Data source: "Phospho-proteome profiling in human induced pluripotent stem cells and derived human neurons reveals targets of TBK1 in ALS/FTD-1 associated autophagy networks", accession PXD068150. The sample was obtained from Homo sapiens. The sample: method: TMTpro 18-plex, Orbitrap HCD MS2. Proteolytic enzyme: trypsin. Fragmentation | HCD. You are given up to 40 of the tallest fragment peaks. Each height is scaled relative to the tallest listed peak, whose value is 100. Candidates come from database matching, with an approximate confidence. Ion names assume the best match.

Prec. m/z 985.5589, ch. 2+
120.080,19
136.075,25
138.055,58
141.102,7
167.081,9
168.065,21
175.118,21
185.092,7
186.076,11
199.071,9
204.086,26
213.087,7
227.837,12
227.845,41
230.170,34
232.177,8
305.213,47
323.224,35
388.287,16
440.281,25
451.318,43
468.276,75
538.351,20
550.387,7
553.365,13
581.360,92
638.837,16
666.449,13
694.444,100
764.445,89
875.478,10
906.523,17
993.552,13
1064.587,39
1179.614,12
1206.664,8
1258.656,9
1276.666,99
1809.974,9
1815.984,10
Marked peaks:
m/z 451.318: y1 +K(tmtpro)
m/z 538.351: y2 +S
m/z 764.445: y4 +PE
m/z 993.552: y6 +TQ
m/z 1064.587: y7 +A
m/z 1179.614: y8 +N(deam)
m/z 1276.666: y9 +P
m/z 638.837: y9++
m/z 468.276: b1 +(tmtpro)-Y
m/z 581.360: b2 +L
m/z 694.444: b3 +I
m/z 906.523: b5 +PN(deam)
m/z 1206.664: b8 +ATQ
m/z 875.478: y5-NH3
m/z 1258.656: y9-H2O
m/z 440.281: a1
m/z 553.365: a2
m/z 666.449: a3
m/z 185.092: internal PN(deam)-CO
m/z 213.087: internal PN(deam)
m/z 136.075: immonium Y
m/z 305.213: intact tag
Likeliest peptide: (tmtpro)-YLIPN(deam)ATQPESK(tmtpro)
Estimated confidence: 0.99
PTMs: a TMTpro tag on the N-terminus, deamidation on N5 and a TMTpro tag on K12 | Elemental formula: C77[13C]14H146N16[15N]4O27 | Monoisotopic mass: 1969.1017 Da | Share of listed intensity explained: 69% | Backbone bonds with an ion: 9 of 11 | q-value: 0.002 | Protein match: 14-3-3 protein beta/alpha (YWHAB, P31946) | Position in protein: 106-117 | Organism: Homo sapiens | Residues whose order the peaks leave open: T7-Q8, P9-E10